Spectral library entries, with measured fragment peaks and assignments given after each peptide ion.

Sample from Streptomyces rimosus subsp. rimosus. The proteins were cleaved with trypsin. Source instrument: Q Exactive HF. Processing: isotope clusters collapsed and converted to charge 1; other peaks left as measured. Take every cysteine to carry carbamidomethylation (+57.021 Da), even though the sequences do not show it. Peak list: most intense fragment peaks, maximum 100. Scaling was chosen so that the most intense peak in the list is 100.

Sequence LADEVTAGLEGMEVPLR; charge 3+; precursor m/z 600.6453
129.066 2
129.102 8
130.065 2
136.076 9
141.102 4
143.117 7
145.097 2
147.112 8
155.082 4
157.097 2
157.133 4 a_2
158.092 3 y_1-NH3
159.077 3
159.091 5
166.087 16
167.081 3
169.060 2
169.097 4
169.134 3
171.113 5
173.092 4
173.128 2
175.119 25 y_1
183.112 4
183.149 6
185.092 4
185.129 4 b_2
185.165 4
186.088 2
187.071 2
187.107 3
187.144 3
191.079 5
191.098 2
193.132 3 y_3(2+)
197.129 4
199.108 2
200.104 2
201.123 6
203.103 3
211.145 4
212.104 12 int TAG-H2O
213.086 3
213.160 3
215.139 6
217.134 4
229.119 4
230.113 3 int TAG
240.131 2
242.152 3 int AGL
243.135 6
244.093 3
244.165 3
245.079 3
255.146 4
272.161 4 a_3
274.188 9
286.139 3
288.204 5 y_2
297.127 4
299.139 3
300.156 6 b_3
316.115 3 int ADE
345.158 2
351.169 3
355.198 2
368.227 3 y_3-NH3
372.181 2
383.234 2
385.258 18 y_3
387.190 3
401.204 3 a_4
429.202 3 b_4
454.273 4
472.234 3
484.326 12 y_4
486.258 4
508.791 2
525.272 3
572.300 6
578.328 2
583.274 5
593.668 3
613.372 12 y_5
615.363 3
626.320 2
629.321 3 b_6
638.352 3
687.880 2
696.395 3
729.410 2
739.365 2 b_8-H2O
744.411 7 y_6
757.376 3 b_8
801.430 28 y_7
819.417 3
834.459 2
868.461 3
930.481 12 y_8
1200.640 100
Confidence in the match: almost certain

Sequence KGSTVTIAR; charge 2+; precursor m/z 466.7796
70.066 19
72.082 6 imm V
74.061 3 imm T
84.045 2
84.082 100 imm K-NH3
85.066 2
86.097 11 imm L/I
101.072 2
101.108 9 a_1
102.056 2
102.092 2
110.072 9
112.088 2 imm R-NH3
115.087 1
116.071 1
129.103 41
130.087 1
133.062 1
141.103 4
147.114 1
157.098 6
158.094 2 y_1-NH3
166.062 3
167.094 1
168.114 2 b_2-H2O
169.098 6 b_2-NH3
171.114 1
175.120 17 y_1
185.165 3
186.124 6 b_2
187.109 1
189.089 1
191.092 3
195.089 2
199.073 1
199.182 2
205.101 4
209.105 1
220.110 1
229.131 3 y_2-NH3
237.136 3
239.115 5
246.158 2 y_2
255.147 1 b_3-H2O
256.130 1 b_3-NH3
273.158 1 b_3
303.217 1
339.169 2
343.213 1
352.201 1
359.242 3 y_3
366.180 1
411.225 1
418.233 2
445.277 1
449.266 2
449.761 2
457.781 3 prec-H2O(2+)
460.290 12 y_4
559.359 7 y_5
616.383 1
660.407 9 y_6
698.399 4
722.373 1
729.426 2 y_7-H2O
747.438 16 y_7
786.449 4 y_8-H2O
804.459 51 y_8
814.444 2
879.507 1
915.536 16
932.560 46 prec
1013.541 20
1109.596 5
Confidence in the match: almost certain

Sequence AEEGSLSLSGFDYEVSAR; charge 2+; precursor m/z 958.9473
136.076 5 imm Y
147.113 4
173.093 8 a_2
173.129 6 int SL-CO
175.119 15 y_1
187.072 4 int EG
197.129 4
199.107 3
201.087 22 b_2
201.123 5 int SL
214.155 5
215.139 2
218.150 3
227.103 4
237.123 2
240.134 3
241.083 3 int EE-H2O
242.150 5
246.155 3 y_2
254.148 3
256.093 6 int EGS-H2O
259.093 5 int EE
269.146 5
272.172 43
274.104 4 int EGS
314.119 5
314.170 5
316.115 7 int EEG
330.130 5 b_3
331.236 9
333.189 15 y_3
346.108 3
364.118 3
367.125 5
369.177 5
385.157 15
387.150 4 b_4
432.258 10 y_4
438.208 3
440.212 3
444.319 9
455.216 3
456.174 3 b_5-H2O
474.177 3
486.194 3
512.240 3
514.198 18
515.200 29
524.237 3
541.261 4
542.245 3
559.276 3 a_6
561.301 6 y_5
569.253 5 b_6-H2O
587.269 2 b_6
627.280 10
628.285 28
638.277 6
656.293 6 b_7-H2O
691.323 3
724.364 30 y_6
740.371 3
741.371 9
747.323 3
804.398 3
839.393 13 y_7
859.498 3
876.469 3
877.472 4
941.497 5
949.505 4
949.993 3
986.457 10 y_8
1032.464 3
1043.481 50 y_9
1046.574 4
1112.506 3 y_10-H2O
1130.514 100 y_10
1147.587 4
1161.601 6
1230.642 3
1243.600 48 y_11
1260.669 4
1312.615 6 y_12-H2O
1324.622 4
1330.631 95 y_12
1349.691 7
1440.737 11
1443.723 33 y_13
1443.748 9
1530.748 10 y_14
1560.781 7
1587.767 11 y_15
1669.832 3
1716.800 4 y_16
1795.851 8
1797.833 2
1894.911 6
2066.985 11
2166.080 4
Confidence in the match: almost certain

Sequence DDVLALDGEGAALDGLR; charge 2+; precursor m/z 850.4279
120.081 6
129.103 5
136.076 8
141.102 3
147.076 3
147.112 3
155.081 3
157.134 7 int LA-CO
158.092 3 y_1-NH3
159.091 5
169.098 6
175.120 30 y_1
183.149 3
185.129 14 int LA
185.165 8 int VL-CO
186.087 3
187.072 3 int GE
187.108 5 int DV-CO
191.082 4
197.128 3
199.181 17
203.066 3 a_2
211.144 2
213.160 10 int VL
215.102 3 int DV
215.139 3
217.081 3
226.118 3
227.176 6
228.134 5
229.118 4 int LD
231.062 23 b_2
242.150 2
244.094 3 int GEG
245.077 8
284.197 6 int VLA
286.141 4 int LDG
288.204 8 y_2
297.119 4
300.156 8 int ALD
300.192 4
302.099 11 int DGE
302.135 17 a_3
328.188 4 int DVL
330.131 94 b_3
342.204 14
344.146 3
345.226 69 y_3
356.146 5
372.190 3
373.174 4
399.227 2 int DVLA
401.167 10
401.288 5
413.241 5 int LALD
415.180 13
425.205 3 b_4-H2O
427.219 3
430.158 3
443.216 34 b_4
460.254 11 y_4
469.229 5
486.259 14 a_5
496.242 5 b_5-H2O
514.253 33 b_5
528.269 4
543.247 4
571.393 14
573.332 9 y_5
582.315 2
593.295 4
614.281 4
627.340 4 b_6
644.373 21 y_6
671.467 3
715.414 10 y_7
772.434 54 y_8
784.507 13
901.480 15 y_9
940.500 4
941.479 2 y_10-NH3
958.498 91 y_10
970.570 10
971.572 40
1042.611 46
1055.518 4 y_11-H2O
1073.526 100 y_11
1168.598 7 y_12-H2O
1170.669 8
1185.578 3
1186.609 81 y_12
1210.671 4
1227.689 22
1239.638 4 y_13-H2O
1257.647 68 y_13
1286.683 7
1357.736 5
1370.732 18 y_14
1471.762 22
1700.851 6
Confidence in the match: almost certain

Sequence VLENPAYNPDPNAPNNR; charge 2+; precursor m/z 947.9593
136.075 1 imm Y
141.102 2 int PA-CO
147.112 3
169.098 5 int PA
175.118 4 y_1
185.166 10 a_2
186.123 1
191.092 5
212.102 4 int NP
213.160 11 b_2
216.098 1 int EN-CO
219.111 1
226.082 2 int EN-H2O
226.154 4
243.133 1 int LE
244.092 4 int EN
244.166 36
259.092 4
278.114 1 int YN
283.141 3 int NPA
300.156 1
314.171 1
332.160 4 int PAY
332.195 1
341.183 1
342.202 3 b_3
356.150 1
357.177 2 int LEN
359.194 5
388.152 6
401.182 1
406.160 4
412.182 1 int ENPA
429.186 1
439.222 1 b_4-NH3
446.204 7 int NPAY
447.226 7
456.245 3 b_4
459.188 7
472.281 2
477.199 6
483.229 2 y_4-NH3
500.258 16 y_4
507.209 1
536.262 2
542.282 2
543.317 2
562.288 3
571.293 3 y_5
572.278 2
578.281 1
590.274 2
606.274 2
607.310 5 b_6-NH3
658.282 1 int PAYNPD
690.380 3
705.308 10
765.364 4 y_7-NH3
770.378 1 b_7-NH3
782.392 80 y_7
787.401 2 b_7
890.494 2
897.423 2 y_8
930.464 7
931.445 1
940.434 2
977.476 2
994.473 40 y_9
1091.495 2 y_10-NH3
1108.516 23 y_10
1271.582 17 y_11
1342.622 3 y_12
1383.770 5
1439.664 8 y_13
1439.676 13
1440.666 10 y_13 isotope
1553.709 1 y_14
1665.775 1
1894.961 100
Confidence in the match: almost certain